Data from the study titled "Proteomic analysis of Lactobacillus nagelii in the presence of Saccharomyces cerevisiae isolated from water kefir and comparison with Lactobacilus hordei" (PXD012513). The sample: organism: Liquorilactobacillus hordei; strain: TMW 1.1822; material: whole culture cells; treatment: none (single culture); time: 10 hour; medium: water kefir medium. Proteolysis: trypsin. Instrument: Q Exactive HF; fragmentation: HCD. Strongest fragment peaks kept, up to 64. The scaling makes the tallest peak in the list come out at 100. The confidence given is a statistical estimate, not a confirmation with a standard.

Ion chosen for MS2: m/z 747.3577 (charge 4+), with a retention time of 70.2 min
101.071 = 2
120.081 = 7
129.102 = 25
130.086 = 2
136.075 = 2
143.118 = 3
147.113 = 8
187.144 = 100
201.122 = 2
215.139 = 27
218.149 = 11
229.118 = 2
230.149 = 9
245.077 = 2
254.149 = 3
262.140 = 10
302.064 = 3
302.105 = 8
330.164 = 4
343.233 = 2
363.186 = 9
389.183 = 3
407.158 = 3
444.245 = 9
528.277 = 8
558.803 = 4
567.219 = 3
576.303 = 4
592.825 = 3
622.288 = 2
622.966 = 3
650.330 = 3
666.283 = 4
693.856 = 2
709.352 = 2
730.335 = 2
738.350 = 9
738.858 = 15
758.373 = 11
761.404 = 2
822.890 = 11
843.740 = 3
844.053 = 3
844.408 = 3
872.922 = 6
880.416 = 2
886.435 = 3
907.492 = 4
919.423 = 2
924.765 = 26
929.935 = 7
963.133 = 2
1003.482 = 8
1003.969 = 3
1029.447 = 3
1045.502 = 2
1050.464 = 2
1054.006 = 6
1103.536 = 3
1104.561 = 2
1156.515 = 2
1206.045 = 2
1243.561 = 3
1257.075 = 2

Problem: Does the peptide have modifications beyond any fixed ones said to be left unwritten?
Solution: No, nothing to report.

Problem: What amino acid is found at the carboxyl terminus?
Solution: D, that is, aspartate.

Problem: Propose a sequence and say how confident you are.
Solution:
#1 TLDEGQHVTFDVEESDRGPQAVNVTKD - 99%

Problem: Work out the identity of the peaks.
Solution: 101.071 [Q immonium] | 120.081 [F immonium] | 187.144 [a2] | 201.122 [internal-VT] | 215.139 [b2] | 229.118 [internal-LD] | 230.149 [internal-TK] | 245.077 [internal-DE] | 262.140 [y2] | 330.164 [b3] | 363.186 [y3] | 444.245 [y4-H2O] | 576.303 [y5] | 592.825 [y11^2] | 622.288 [b11^2] | 650.330 [y12^2] | 693.856 [y13^2] | 758.373 [y14^2] | 822.890 [y15^2] | 880.416 [b8] | 886.435 [y24^3] | 924.765 [y25^3] | 929.935 [y17^2] | 1003.482 [y18^2] | 1045.502 [y19-NH3^2] | 1054.006 [y19^2] | 1103.536 [y20^2] | 1156.515 [b21^2] | 1206.045 [b22^2] | 1243.561 [b11]

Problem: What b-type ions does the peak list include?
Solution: b2, b3, b8, b11, b21 and b22.

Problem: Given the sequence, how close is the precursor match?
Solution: Theory gives m/z 747.3561; the error is then +2.2 ppm.

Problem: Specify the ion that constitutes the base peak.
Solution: m/z 187.144 is identified as a2, representing the first 2 residues (TL), charge 1+, minus CO.

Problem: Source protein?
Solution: Cold-shock protein (BSQ49_01360, A0A3S6QM11, Liquorilactobacillus hordei), residues 40 to 66.